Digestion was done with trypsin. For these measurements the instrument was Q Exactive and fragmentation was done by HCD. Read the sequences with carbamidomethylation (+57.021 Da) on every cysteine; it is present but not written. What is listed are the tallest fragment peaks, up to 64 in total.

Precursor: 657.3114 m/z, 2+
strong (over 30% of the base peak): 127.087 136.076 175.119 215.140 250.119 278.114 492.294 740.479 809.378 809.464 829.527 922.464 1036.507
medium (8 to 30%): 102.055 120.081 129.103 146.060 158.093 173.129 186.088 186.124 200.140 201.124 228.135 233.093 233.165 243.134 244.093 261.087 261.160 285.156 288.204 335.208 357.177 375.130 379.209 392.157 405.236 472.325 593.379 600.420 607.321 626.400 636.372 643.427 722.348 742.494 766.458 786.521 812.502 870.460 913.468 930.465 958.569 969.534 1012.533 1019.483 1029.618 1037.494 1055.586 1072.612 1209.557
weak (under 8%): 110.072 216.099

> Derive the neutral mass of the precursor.
It comes to 1312.608 Da, via (m/z − 1.00728) × 2.

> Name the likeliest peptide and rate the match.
{"NYNLSDDIGFR": 0.99}

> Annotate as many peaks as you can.
mz,ion
120.081,imm F
136.076,imm Y
158.093,y1-NH3
173.129,internal-LS-CO
175.119,y1
200.140,internal-NL-CO
201.124,internal-LS
228.135,internal-NL
250.119,a2
261.087,b2-NH3
278.114,b2
375.130,b3-NH3
379.209,y3
392.157,b3
492.294,y4
607.321,y5
722.348,y6
809.378,y7
922.464,y8
1019.483,y9-NH3
1036.507,y9

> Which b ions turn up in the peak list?
b2 and b3.

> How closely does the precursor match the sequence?
Theoretical m/z 657.3097; mass error +2.6 ppm.

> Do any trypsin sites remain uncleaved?
None present.

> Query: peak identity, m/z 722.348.
The peak at m/z 722.348 is the ion y6, which here means the last 6 residues (DDIGFR), charge 1+.